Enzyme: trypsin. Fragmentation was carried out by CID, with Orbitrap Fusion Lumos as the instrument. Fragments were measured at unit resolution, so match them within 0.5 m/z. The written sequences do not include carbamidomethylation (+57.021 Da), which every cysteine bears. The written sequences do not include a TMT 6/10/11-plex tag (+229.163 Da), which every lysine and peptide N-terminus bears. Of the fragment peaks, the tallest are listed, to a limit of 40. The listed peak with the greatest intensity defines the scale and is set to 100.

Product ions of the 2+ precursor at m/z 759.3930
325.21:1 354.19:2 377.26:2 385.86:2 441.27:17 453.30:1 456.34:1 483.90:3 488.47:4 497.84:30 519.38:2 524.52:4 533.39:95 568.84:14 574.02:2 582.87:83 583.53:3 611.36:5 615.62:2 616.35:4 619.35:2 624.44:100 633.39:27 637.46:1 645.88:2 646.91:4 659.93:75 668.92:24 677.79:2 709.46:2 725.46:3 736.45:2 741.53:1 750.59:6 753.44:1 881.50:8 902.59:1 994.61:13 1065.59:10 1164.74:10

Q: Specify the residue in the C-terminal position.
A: Tyrosine [Y].

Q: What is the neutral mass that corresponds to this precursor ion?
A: Applying (m/z − 1.00728) × 2 yields 1516.771 Da.

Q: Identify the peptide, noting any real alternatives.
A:
- EEQHQLAVTAY | very strong

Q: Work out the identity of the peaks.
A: {"y4": 453.30, "b2": 488.47, "b3": 616.35, "b4": 753.44, "b5": 881.50, "b5^2": 441.27, "b6": 994.61, "b6^2": 497.84, "b7": 1065.59, "b7^2": 533.39, "b8": 1164.74, "b8^2": 582.87, "b9^2": 633.39, "b10^2": 668.92, "b4-NH3": 736.45, "b9-H2O^2": 624.44, "b10-H2O^2": 659.93, "a4": 725.46, "precursor-H2O^2": 750.59}